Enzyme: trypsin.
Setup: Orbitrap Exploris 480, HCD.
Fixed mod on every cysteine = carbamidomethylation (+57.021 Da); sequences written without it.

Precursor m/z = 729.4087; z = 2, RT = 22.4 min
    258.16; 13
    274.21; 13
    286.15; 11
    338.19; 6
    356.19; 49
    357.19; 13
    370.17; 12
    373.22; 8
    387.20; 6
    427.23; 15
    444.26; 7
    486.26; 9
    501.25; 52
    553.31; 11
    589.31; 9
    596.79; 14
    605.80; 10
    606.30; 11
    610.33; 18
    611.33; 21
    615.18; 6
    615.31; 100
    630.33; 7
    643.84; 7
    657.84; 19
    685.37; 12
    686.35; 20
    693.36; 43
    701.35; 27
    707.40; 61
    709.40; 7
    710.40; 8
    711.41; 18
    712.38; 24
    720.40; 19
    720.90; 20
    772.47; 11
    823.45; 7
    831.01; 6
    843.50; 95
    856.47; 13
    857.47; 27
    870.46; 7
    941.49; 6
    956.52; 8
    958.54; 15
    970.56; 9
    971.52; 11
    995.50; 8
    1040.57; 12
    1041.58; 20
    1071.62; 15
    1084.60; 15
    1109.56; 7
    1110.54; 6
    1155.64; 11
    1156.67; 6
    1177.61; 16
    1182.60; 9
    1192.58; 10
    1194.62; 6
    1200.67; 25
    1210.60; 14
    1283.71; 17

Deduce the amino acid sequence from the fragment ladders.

The precursor m/z of 729.4087 at charge 2+ translates to a neutral mass of 1456.803 Da.

Start at 19.018 (water plus a proton) and follow the y series from the C-terminus:
y(n) 772.47: +753.45 = a stretch that the mass alone does not identify
y(n) 843.50: +71.03 = A
y(n) 958.54: +115.04 = D
y(n) 1071.62: +113.08 = L/I
y(n) 1200.67: +129.05 = E
Gap between the last y ion and the whole peptide (MH+): 257.14 = tentatively E + K, or R + T, order unknown

With a proton (1.007) as the starting point, the b ladder from the N-terminus reads:
b2 258.16: +257.15 = tentatively E + K, or R + T, order unknown
b3 387.20: +129.04 = E
b5 615.31: +228.11 = tentatively D + L/I, or E + V, or M + P, order unknown
b6 686.35: +71.04 = A
b8 870.46: +184.11 = tentatively A + L/I, order unknown
b9 971.52: +101.06 = T
b10 1084.60: +113.08 = L/I
b11 1155.64: +71.04 = A
b12 1283.71: +128.07 = Q
How far from the last b ion to MH+ minus water? 156.09 = R

These steps get as far as {257.15}ELDA{184.11}TLAQR, leaving the gaps open. Read L as L or I.

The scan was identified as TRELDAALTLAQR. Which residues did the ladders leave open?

257.15 = TR (calculated 257.149)
184.11 = AL (calculated 184.121)
The whole peptide comes to 1456.800 Da, against 1456.803 measured.

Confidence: 99%
Ions assigned:
772.47: y7
843.50: y8
958.54: y9
1071.62: y10
1200.67: y11
258.16: b2
387.20: b3
615.31: b5
686.35: b6
870.46: b8
971.52: b9
486.26: b9^2+
1084.60: b10
1155.64: b11
1283.71: b12
286.15: y2-NH3
357.19: y3-NH3
941.49: y9-NH3
370.17: b3-NH3
427.23: b8-NH3^2+
720.40: p-H2O^2+
720.90: p-NH3^2+
Likely co-fragmented peptide: TADQAIFVGPPPSR [z=2] - y5 553.31, y6 610.33, y7 709.40, y8 856.47, b12 1194.62